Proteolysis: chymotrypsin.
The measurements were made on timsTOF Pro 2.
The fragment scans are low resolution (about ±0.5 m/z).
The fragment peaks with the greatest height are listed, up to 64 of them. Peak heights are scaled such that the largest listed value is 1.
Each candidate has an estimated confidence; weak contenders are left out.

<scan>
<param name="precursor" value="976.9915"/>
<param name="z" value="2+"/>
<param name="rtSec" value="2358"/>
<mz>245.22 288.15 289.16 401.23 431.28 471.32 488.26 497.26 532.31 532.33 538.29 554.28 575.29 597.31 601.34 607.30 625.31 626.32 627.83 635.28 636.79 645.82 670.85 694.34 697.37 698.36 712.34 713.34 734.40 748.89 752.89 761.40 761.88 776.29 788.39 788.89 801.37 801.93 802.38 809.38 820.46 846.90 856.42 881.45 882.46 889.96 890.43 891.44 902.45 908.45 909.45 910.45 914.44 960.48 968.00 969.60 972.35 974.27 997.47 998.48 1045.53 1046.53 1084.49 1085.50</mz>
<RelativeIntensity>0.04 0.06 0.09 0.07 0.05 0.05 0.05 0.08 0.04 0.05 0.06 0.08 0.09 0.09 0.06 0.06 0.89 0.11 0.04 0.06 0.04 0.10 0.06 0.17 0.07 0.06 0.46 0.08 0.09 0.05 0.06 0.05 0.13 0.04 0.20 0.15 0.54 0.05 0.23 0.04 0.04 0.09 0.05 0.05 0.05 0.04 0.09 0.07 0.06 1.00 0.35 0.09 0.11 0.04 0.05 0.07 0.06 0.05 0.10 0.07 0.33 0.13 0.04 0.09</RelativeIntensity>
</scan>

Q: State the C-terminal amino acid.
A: Leucine or isoleucine [L/I].

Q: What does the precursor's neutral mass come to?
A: 1951.968 Da, obtained as 2 × (m/z − 1.00728).

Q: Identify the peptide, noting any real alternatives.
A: {"SSPPQGASPVPESSLTADLL": "firm, 99%"}

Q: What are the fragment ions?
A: {"y2": 245.22, "y4": 431.28, "b5": 497.26, "y5": 532.33, "b6": 554.28, "a7": 597.31, "b7-H2O": 607.30, "b7": 625.31, "b7 13C": 626.32, "b8-H2O": 694.34, "b8": 712.34, "b8 13C": 713.34, "b9": 809.38, "b10-H2O": 890.43, "b10": 908.45, "b10 13C": 909.45, "p-H2O^2": 968.00, "y10": 1045.53, "y10 13C": 1046.53}